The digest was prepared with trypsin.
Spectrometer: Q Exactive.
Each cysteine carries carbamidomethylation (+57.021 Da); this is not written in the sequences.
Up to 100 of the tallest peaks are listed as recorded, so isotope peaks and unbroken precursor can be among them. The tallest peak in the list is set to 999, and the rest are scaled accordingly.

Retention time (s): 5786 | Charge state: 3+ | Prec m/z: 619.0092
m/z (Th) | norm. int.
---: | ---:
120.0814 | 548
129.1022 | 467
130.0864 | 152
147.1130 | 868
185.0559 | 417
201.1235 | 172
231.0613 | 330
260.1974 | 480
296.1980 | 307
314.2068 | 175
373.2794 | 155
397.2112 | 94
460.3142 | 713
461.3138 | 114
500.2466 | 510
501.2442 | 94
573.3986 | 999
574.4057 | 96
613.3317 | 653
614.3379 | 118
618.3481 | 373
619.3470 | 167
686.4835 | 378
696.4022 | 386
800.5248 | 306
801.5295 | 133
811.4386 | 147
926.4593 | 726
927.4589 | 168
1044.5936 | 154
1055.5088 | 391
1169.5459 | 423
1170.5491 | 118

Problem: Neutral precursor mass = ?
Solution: Result 1854.006 Da; calc: (m/z − 1.00728) × 3.

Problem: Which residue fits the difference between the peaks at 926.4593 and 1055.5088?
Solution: The gap amounts to 129.0495; the matching residue is glutamate (E) at residue mass 129.0426.

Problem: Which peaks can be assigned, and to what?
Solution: 129.1022: y1-18, 130.0864: y1-17, 147.1130: y1, 201.1235: internal LS, 231.0613: b2, 260.1974: y2, 296.1980: internal LLS-18, 314.2068: internal LLS, 373.2794: y3, 397.2112: b7-18^2, 460.3142: y4, 461.3138: y4+i, 500.2466: b4, 573.3986: y5, 574.4057: y5+i, 613.3317: b5, 614.3379: b5+i, 686.4835: y6, 800.5248: y7, 801.5295: y7+i, 811.4386: b7, 926.4593: b8, 927.4589: b8+i, 1044.5936: y9, 1055.5088: b9, 1169.5459: b10, 1170.5491: b10+i

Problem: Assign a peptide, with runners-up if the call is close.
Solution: {"DDLRLPTDENLLSLIK": "99%"}

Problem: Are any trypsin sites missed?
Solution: Total missed: 1 (after R4).